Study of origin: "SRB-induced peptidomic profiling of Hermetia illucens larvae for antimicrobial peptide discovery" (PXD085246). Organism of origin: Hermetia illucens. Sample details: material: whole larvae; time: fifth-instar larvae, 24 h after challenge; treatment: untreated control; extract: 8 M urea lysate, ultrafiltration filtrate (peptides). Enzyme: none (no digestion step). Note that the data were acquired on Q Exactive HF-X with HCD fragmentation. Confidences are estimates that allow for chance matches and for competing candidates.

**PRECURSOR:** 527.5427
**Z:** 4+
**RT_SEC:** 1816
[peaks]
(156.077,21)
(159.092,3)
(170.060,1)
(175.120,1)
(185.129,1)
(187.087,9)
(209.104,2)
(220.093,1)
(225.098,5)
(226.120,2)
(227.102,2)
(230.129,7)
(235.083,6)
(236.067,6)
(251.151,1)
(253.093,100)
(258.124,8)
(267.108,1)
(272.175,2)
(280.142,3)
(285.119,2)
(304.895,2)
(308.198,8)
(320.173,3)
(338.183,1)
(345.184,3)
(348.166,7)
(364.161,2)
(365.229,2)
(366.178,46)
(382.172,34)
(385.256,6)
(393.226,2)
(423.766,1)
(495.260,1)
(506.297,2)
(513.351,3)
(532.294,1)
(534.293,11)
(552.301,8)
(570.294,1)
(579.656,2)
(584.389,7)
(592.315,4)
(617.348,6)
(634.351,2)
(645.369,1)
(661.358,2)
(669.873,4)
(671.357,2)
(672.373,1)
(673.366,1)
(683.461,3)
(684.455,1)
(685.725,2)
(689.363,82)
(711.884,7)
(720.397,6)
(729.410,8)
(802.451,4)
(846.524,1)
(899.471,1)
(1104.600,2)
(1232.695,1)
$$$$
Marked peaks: 175.12 y1 | 385.26 y3 | 513.35 y4 | 584.39 y5 | 683.46 y6 | 846.52 y7 | 423.77 y7 2+ | 1104.60 y9 | 1232.70 y10 | 729.41 y12 2+ | 532.29 y13 3+ | 579.66 y15 3+ | 617.35 y16 3+ | 258.12 b2 | 672.37 y11-NH3 2+ | 720.40 y12-H2O 2+ | 230.13 a2 | 159.09 Imm-W
First choice: AWIAAHPQKEEYVAKPLR 0.90
Monoisotopic mass: 2106.1374 Da; Precursor mass error: +2.0 ppm; Share of listed intensity explained: 14%; From protein: Pupal cuticle protein Edg-78E (HERILL_LOCUS13156, A0A7R8V1D0); Location: 113-130; Neutral mass: 2106.142 Da